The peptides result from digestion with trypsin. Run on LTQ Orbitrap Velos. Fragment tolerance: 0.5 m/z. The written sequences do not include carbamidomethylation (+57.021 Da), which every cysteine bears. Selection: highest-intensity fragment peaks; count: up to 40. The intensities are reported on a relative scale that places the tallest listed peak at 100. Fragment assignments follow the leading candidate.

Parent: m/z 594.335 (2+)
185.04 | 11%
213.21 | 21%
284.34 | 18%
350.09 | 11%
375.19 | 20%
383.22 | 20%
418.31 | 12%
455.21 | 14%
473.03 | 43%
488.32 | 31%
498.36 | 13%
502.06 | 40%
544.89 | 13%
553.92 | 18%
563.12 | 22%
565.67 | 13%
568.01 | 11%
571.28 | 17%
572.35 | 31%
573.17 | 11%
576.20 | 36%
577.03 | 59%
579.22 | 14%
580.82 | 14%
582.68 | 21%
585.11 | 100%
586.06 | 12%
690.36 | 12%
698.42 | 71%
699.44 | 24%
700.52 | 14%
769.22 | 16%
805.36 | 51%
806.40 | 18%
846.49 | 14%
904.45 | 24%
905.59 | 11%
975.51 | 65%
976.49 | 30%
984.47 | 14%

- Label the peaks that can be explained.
  375.19 y3 | 488.32 y4 | 690.36 y6 | 805.36 y7 | 904.45 y8 | 975.51 y9 | 544.89 y10 2+ | 213.21 b2 | 383.22 b4 | 498.36 b5 | 185.04 a2 | 585.11 p-H2O 2+ | 806.40 y7 13C | 905.59 y8 13C | 976.49 y9 13C

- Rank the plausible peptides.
  VLAVDDSISIR (secure)